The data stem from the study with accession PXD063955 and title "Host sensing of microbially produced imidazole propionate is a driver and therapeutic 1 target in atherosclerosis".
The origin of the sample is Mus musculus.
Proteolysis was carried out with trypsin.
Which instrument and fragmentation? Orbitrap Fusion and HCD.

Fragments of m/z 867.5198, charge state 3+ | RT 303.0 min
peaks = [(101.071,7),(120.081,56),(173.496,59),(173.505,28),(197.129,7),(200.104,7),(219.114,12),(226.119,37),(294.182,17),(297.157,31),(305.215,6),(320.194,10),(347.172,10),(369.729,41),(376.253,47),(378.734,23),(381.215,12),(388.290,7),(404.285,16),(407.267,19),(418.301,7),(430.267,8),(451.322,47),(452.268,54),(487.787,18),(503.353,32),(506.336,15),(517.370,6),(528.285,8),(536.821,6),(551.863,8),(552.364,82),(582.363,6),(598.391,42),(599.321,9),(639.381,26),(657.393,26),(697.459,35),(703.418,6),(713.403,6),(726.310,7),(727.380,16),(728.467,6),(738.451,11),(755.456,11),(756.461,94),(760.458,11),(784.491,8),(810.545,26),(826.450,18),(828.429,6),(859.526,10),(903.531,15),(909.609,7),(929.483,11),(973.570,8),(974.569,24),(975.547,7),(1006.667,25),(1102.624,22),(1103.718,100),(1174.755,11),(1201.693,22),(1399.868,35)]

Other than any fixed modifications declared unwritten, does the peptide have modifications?
Yes, this peptide carries a TMTpro tag on the N-terminus and a TMTpro tag on K19.

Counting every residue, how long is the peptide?
19 residues.

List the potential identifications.
[+304.2071]-APPSVFAQVPQAPPVLVFK[+304.2071]
Confidence: near certain

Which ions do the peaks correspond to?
{"Imm-Q": 101.071, "Imm-F": 120.081, "internal-VP": 197.129, "internal-AQ": 200.104, "internal-FA": 219.114, "internal-PQ": 226.119, "internal-PPV": 294.182, "internal-PQA": 297.157, "intact tag": 305.215, "internal-FAQ": 347.172, "b1": 376.253, "internal-PPSV": 381.215, "internal-PPVL": 407.267, "y1": 451.322, "internal-PPVLV": 506.336, "internal-PPSVF": 528.285, "y7(2+)": 552.364, "y2": 598.391, "internal-PPSVFA": 599.321, "b4-18": 639.381, "b4": 657.393, "y3": 697.459, "a5": 728.467, "b5-18": 738.451, "b5": 756.461, "y4": 810.545, "b6": 903.531, "y5": 909.609, "b7": 974.569, "y6": 1006.667, "b8": 1102.624, "y7": 1103.718, "y8": 1174.755, "b9": 1201.693, "y10": 1399.868}

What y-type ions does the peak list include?
y1, y2, y3, y4, y5, y6, y7, y8 and y10.

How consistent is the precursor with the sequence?
The computed m/z is 867.5202; the error is therefore -0.4 ppm.

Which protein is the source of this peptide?
Aspartate aminotransferase, cytoplasmic (Got1, P05201), residues 2 to 20.

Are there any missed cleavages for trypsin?
None were missed.